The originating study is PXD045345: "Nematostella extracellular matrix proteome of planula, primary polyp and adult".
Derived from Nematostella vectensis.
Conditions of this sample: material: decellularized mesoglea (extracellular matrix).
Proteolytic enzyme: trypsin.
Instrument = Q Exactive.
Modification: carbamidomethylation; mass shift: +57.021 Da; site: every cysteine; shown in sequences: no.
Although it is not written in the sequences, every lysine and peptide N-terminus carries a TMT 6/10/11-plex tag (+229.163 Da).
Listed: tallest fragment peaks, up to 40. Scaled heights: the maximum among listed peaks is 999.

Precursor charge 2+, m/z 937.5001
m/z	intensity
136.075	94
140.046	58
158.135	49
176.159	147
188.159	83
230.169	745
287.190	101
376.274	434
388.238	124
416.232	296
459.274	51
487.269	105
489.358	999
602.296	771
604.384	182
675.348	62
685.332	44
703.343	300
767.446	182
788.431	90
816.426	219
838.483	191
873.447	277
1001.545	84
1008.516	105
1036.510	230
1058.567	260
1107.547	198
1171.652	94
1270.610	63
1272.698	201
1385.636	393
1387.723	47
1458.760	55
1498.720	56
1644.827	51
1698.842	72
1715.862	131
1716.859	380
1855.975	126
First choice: GEADTLGYAYDLK (99%)
Chemical formula: C79[13C]8H134N16[15N]2O27; Calculated monoisotopic mass: 1872.9875 Da; Explained intensity: 87%; Backbone bonds with an ion: 12 of 12; Precursor neutral mass: 1872.986 Da; Stretches of unproven order: none
Assigned peaks: 376.274: y1 +K | 489.358: y2 +L | 604.384: y3 +D | 767.446: y4 +Y | 838.483: y5 +A | 1001.545: y6 +Y | 1058.567: y7 +G | 1171.652: y8 +L | 1272.698: y9 +T | 1387.723: y10 +D | 1458.760: y11 +A | 287.190: b1 +G | 416.232: b2 +E | 487.269: b3 +A | 602.296: b4 +D | 703.343: b5 +T | 816.426: b6 +L | 873.447: b7 +G | 1036.510: b8 +Y | 1107.547: b9 +A | 1270.610: b10 +Y | 1385.636: b11 +D | 1498.720: b12 +L | 685.332: b5-H2O | 388.238: a2 | 459.274: a3 | 675.348: a5 | 788.431: a6 | 1008.516: a8 | 136.075: imm. Y | 230.169: intact tag